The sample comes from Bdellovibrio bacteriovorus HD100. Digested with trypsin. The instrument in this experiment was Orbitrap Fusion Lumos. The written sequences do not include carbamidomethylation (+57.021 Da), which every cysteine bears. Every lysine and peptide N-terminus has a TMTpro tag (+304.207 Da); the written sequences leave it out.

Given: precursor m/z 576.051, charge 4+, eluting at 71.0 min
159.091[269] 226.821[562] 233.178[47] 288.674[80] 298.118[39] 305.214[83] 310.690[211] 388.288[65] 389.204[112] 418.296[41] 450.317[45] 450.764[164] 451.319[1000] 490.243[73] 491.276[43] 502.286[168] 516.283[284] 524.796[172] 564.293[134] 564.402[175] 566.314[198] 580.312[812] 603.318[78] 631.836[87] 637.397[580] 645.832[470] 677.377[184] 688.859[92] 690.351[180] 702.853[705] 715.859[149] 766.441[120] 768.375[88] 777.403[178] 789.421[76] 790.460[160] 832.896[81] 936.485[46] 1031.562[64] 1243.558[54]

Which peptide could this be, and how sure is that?
RDPVAGMQMNMEWK
Match probability: 0.99
Could also be: none

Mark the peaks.
mz,ion
451.319,y(1) +K
637.397,y(2) +W
766.441,y(3) +E
288.674,b(2)++ +RD
450.764,b(6)++
1031.562,b(7) +M
516.283,b(7)++
580.312,b(8)++ +Q
645.832,b(9)++ +M
702.853,b(10)++ +N
768.375,b(11)++ +M
832.896,b(12)++ +E
310.690,y(2)-NH3++
159.091,imm(W)
305.214,tag ion

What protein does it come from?
Uncharacterized protein (Bd1103, Q6MNX4), residues 207 to 220.